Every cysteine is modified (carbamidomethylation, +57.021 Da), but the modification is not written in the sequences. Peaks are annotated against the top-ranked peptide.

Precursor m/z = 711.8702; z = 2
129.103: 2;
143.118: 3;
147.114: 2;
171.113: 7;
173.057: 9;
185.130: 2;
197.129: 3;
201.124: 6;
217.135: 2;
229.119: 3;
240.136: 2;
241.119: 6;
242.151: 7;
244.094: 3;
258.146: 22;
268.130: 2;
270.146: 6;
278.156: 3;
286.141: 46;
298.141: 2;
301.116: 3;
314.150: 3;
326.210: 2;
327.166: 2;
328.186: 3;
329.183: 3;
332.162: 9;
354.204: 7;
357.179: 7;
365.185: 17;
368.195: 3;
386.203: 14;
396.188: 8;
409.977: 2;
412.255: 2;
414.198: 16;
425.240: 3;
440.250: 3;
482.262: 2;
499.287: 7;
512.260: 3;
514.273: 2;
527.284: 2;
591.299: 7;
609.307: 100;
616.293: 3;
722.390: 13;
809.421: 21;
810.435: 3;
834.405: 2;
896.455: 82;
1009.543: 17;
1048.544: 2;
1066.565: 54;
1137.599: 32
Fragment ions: y(1)+ +K = 147.11 | y(2)+ +M = 278.16 | y(3)+ +S = 365.19 | y(4)+ +F = 512.26 | y(5)+ +P = 609.31 | y(6)+ +L = 722.39 | y(7)+ +S = 809.42 | y(8)+ +S = 896.46 | y(9)+ +I = 1009.54 | y(10)+ +G = 1066.57 | y(11)+ +A = 1137.60 | b(2)+ +N(+0.98)G = 173.06 | b(3)+ +L = 286.14 | b(4)+ +A = 357.18 | b(5)+ +G = 414.20 | b(6)+ +I = 527.28 | y(1)-H2O+ = 129.10 | y(5)-H2O+ = 591.30 | y(10)-H2O+ = 1048.54 | b(3)-H2O+ = 268.13 | b(5)-H2O+ = 396.19 | a(3)+ = 258.15 | a(4)+ = 329.18 | a(5)+ = 386.20 | a(6)+ = 499.29 | internal GL-CO = 143.12 | internal GL = 171.11 | internal LA = 185.13 | internal IS = 201.12 | internal GLA = 242.15 | internal PFS-H2O = 314.15 | internal PFS = 332.16
Candidate peptides:
#1 N(+0.98)GLAGISSLPFSMK (98%)
Molecular formula: C63H103N15O20S
Explained intensity: 88%
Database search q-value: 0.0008
Protein's organism: Brucella abortus
Observed mass: 1421.726 Da
Residues the ladder does not order: N1-G2

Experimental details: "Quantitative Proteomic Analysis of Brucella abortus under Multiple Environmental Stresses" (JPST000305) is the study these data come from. Organism of origin: Brucella abortus. Sample details: strain: 104-M; material: cells. Proteins were cut into peptides with trypsin. Instrument for these spectra: Q Exactive.